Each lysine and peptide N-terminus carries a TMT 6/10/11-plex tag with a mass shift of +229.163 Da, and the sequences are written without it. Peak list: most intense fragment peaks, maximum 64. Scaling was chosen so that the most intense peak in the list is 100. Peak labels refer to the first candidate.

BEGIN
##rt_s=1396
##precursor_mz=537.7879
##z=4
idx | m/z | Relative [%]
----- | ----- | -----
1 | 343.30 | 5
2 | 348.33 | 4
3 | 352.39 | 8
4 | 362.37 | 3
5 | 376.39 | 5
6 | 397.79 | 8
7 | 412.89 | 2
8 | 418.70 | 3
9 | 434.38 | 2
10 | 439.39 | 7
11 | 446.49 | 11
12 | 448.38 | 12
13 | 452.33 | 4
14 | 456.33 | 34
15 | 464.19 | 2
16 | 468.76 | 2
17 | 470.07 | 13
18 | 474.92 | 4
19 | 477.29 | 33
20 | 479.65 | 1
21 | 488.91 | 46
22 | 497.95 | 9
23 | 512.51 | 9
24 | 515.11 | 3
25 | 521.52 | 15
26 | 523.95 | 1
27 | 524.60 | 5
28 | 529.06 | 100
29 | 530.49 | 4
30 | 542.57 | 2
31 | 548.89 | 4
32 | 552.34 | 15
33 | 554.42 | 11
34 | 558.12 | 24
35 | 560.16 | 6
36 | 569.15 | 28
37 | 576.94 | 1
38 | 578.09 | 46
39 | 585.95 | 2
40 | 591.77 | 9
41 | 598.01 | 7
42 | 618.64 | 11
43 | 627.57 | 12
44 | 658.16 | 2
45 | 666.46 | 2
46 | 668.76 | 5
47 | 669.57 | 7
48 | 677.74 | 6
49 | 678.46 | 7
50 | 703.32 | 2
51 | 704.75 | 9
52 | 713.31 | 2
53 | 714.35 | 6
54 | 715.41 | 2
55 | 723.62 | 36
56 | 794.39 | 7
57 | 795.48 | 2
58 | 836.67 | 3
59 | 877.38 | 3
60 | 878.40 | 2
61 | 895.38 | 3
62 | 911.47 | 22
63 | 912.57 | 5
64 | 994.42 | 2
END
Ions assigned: 376.39 (y1+ +K), 477.29 (y2+ +T), 521.52 (y7++), 578.09 (y8++ +I), 627.57 (y9++ +V), 560.16 (b4+), 794.39 (b6+ +YA), 895.38 (b7+ +T), 448.38 (b7++), 497.95 (b8++ +V), 554.42 (b9++ +I), 598.01 (b10++ +S), 666.46 (b11++ +H), 723.62 (b12++ +N), 618.64 (y9-H2O++), 877.38 (b7-H2O+), 488.91 (b8-H2O++), 795.48 (b6+ isotope), 878.40 (b7-H2O+ isotope)
Peptide candidates:
  ASGN[Deamidated]YATVISHNPETK | good
Error: -1.8 ppm | Explained intensity: 40% | Cleavages seen: 10 of 15 | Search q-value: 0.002 | From protein: Large ribosomal subunit protein uL2 (RPL8, P62917) | Residues the ladder does not order: A1-N4, Y5-A6, P13-E14

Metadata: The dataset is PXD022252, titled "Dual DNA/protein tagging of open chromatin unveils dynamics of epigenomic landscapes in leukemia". Source species: Homo sapiens. The sample: material: nuclear lysate; extract: streptavidin enrichment of biotin-tagged chromatin proteins. Digest: trypsin. Instrument: LTQ Orbitrap, CID. Low-resolution MS/MS; allow 0.5 m/z on fragment masses.